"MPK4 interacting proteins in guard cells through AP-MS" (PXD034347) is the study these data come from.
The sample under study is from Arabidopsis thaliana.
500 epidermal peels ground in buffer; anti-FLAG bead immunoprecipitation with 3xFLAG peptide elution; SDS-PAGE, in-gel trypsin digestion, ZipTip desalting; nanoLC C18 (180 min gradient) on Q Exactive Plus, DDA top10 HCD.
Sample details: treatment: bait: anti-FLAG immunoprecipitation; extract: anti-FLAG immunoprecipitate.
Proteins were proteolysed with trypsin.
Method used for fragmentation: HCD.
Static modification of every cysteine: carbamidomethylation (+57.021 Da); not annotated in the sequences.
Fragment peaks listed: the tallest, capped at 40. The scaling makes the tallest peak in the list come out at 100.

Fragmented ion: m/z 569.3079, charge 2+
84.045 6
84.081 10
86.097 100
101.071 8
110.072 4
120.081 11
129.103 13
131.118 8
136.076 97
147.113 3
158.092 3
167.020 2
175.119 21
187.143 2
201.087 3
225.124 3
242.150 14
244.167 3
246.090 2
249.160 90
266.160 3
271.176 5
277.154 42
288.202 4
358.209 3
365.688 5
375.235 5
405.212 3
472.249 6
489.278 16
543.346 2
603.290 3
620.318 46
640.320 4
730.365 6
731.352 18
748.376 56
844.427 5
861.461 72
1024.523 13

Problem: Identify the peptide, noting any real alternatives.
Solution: LYLQM(ox)NALR
Chance of being right: 99%

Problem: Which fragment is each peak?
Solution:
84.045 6 imm Q-NH3
84.081 10 ?
86.097 100 imm L/I
101.071 8 imm Q
110.072 4 ?
120.081 11 ?
129.103 13 ?
131.118 8 ?
136.076 97 imm Y
147.113 3 ?
158.092 3 y1-NH3
167.020 2 ?
175.119 21 y1
187.143 2 ?
201.087 3 ?
225.124 3 ?
242.150 14 int LQ
244.167 3 ?
246.090 2 ?
249.160 90 a2
266.160 3 ?
271.176 5 y2-NH3
277.154 42 b2
288.202 4 y2
358.209 3 ?
365.688 5 ?
375.235 5 ?
405.212 3 int YLQ
472.249 6 ?
489.278 16 ?
543.346 2 ?
603.290 3 y5-NH3
620.318 46 y5
640.320 4 ?
730.365 6 ?
731.352 18 y6-NH3
748.376 56 y6
844.427 5 y7-NH3
861.461 72 y7
1024.523 13 y8

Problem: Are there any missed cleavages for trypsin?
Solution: No site was missed.